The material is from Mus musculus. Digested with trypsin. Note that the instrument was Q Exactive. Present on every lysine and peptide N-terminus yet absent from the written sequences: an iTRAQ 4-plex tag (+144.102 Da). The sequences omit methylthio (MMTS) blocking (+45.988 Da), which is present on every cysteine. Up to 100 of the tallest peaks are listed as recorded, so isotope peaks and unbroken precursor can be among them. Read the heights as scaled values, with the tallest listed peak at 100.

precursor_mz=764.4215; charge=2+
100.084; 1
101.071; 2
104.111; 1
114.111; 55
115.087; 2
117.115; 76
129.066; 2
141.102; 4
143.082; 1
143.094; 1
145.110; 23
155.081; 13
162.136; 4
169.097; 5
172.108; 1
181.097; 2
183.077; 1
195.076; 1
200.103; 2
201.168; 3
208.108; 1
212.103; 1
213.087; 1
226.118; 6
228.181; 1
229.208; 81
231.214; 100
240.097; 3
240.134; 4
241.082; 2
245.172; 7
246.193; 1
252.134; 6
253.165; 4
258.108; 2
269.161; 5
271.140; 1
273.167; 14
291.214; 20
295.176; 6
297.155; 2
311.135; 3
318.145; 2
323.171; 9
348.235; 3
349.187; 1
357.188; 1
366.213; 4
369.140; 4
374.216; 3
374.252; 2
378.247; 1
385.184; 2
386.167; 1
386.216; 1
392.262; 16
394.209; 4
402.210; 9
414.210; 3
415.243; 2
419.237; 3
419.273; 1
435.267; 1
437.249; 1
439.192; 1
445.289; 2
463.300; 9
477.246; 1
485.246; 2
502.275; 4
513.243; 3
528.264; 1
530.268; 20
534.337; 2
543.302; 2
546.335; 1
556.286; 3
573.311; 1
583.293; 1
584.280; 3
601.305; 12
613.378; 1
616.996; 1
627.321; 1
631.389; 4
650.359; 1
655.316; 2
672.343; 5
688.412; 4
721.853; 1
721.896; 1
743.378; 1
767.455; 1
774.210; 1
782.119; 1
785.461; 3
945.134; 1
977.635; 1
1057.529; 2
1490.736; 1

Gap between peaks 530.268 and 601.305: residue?
Spacing 71.037 -> alanine (A), residue mass 71.037.

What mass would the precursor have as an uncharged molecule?
1526.828 Da, from (m/z − 1.00728) × 2.

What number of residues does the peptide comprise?
13 residues in total.

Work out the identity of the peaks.
101.071 imm Q, 114.111 reporter ion, 117.115 reporter ion, 145.110 whole tag, 226.118 internal-APG, 240.134 internal-AAP, 245.172 a1, 252.134 internal-PGP, 271.140 internal-QAA, 273.167 b1, 291.214 y1, 297.155 internal-AAPG, 323.171 internal-APGP, 374.216 a2, 374.252 y2-18, 385.184 b2-17, 392.262 y2, 394.209 internal-PGPAA, 402.210 b2, 445.289 y3-18, 463.300 y3, 502.275 a3, 513.243 b3-17, 530.268 b3, 534.337 y4, 573.311 a4, 583.293 b4-18, 584.280 b4-17, 601.305 b4, 613.378 y5-18, 631.389 y5, 655.316 b5-17, 672.343 b5, 688.412 y6, 743.378 b6, 767.455 y7-18, 785.461 y7

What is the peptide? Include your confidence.
1. QEQAAAPGPAATK - very strong, 99%

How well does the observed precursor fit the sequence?
Theoretical m/z = 764.4221, thus error = -0.8 ppm.

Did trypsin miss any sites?
Zero.

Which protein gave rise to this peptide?
Cell cycle exit and neuronal differentiation protein 1 (Cend1, Q9JKC6), residues 49 to 61.